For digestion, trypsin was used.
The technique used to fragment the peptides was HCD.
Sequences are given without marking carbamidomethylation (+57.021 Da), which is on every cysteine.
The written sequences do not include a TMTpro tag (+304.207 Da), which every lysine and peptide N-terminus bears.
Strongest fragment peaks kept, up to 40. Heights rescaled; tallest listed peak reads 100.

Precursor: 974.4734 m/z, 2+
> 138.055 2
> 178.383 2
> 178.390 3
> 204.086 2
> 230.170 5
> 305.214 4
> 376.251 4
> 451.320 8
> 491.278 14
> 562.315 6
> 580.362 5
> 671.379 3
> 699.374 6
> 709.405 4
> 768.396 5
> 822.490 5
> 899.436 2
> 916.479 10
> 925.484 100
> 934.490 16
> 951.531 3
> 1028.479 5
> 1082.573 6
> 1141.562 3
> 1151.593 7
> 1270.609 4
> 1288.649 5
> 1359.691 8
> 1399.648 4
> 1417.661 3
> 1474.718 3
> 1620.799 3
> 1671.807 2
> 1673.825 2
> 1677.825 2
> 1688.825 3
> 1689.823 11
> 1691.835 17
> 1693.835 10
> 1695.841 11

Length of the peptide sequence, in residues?
It contains 11 residues.

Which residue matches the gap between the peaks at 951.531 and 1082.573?
They sit 131.042 apart, and that matches methionine (M) (residue mass 131.040).

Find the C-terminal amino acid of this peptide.
Lysine, symbol K.

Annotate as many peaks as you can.
ion	m/z
y1 +K	451.320
y2 +E	580.362
y3 +E	709.405
y4 +L	822.490
y5 +E	951.531
y6 +M	1082.573
b1 +A	376.251
b2 +D	491.278
b3 +A	562.315
b4 +H	699.374
y7-H3PO4	1151.593
y8-H3PO4	1288.649
y9-H3PO4	1359.691
y10-H3PO4	1474.718
b5-H3PO4	768.396
b6-H3PO4	899.436
b7-H3PO4	1028.479
b8-H3PO4	1141.562
b9-H3PO4	1270.609
b10-H3PO4	1399.648
a4	671.379
prec-H3PO4++	925.484
cleaved tag	305.214

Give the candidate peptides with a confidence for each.
ADAHS[Phospho]MELEEK [99%]

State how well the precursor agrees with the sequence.
Referenced to the computed m/z of 974.4726, the error is +0.9 ppm.

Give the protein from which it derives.
Secretogranin-1 (Chgb, P16014), residues 216 to 226.

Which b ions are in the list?
b1, b2, b3 and b4.

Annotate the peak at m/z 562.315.
It is b3 at m/z 562.315: the first 3 residues (ADA), charge 1+.